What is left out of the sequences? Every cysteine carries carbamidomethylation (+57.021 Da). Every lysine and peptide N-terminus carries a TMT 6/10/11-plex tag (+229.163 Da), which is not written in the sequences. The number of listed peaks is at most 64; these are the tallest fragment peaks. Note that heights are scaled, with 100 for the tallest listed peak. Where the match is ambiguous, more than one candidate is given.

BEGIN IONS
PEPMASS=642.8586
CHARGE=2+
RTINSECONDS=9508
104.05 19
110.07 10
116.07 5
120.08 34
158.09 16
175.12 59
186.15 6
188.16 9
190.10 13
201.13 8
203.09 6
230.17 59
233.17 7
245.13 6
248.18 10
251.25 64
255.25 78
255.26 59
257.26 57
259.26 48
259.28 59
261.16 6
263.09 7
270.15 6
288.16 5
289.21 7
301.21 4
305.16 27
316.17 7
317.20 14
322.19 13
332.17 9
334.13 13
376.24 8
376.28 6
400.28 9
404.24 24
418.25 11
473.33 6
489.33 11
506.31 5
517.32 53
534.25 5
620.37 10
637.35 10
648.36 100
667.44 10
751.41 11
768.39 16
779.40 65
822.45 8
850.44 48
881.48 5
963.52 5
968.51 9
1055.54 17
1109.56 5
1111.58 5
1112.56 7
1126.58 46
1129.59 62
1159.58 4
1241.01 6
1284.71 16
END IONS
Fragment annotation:
175.12: y1 +R
322.19: y2 +F
506.31: y4 +AL
637.35: y5 +M
768.39: y6 +M
881.48: y7 +L
968.51: y8 +S
317.20: b1 +S
404.24: b2 +S
517.32: b3 +L
648.36: b4 +M
779.40: b5 +M
850.44: b6 +A
963.52: b7 +L
158.09: y1-NH3
305.16: y2-NH3
418.25: y3-NH3
289.21: a1
376.24: a2
489.33: a3
620.37: a4
751.41: a5
822.45: a6
1284.71: p
201.13: internal SL
203.09: internal MA
233.17: internal LF-CO
245.13: internal LM
261.16: internal LF
263.09: internal MM
316.17: internal MAL
332.17: internal SLM
334.13: internal MMA
104.05: M immonium
120.08: F immonium
230.17: tag ion
Top candidate: SSLMMALFR
Confidence: 0.99
Theoretical neutral mass: 1283.6933 Da; Precursor error: +7.3 ppm; Share of listed intensity explained: 54%; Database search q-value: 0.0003; Source protein: ABC-type glutathione-S-conjugate transporter (MGAL_10B069087, A0A8B6BQI9); Position in protein: 1360-1368; Order not shown by the fragments: none

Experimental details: organism=Mytilus galloprovincialis. Sample details: material: oocytes; multiplexed conditions: seawater control, DMSO 1.5 M, ethylene glycol 1.5 M, each cryoprotectant with flash freezing or monitored slow freezing; fraction: 8. enzyme=trypsin. The mass spectrometer was LTQ Orbitrap Elite.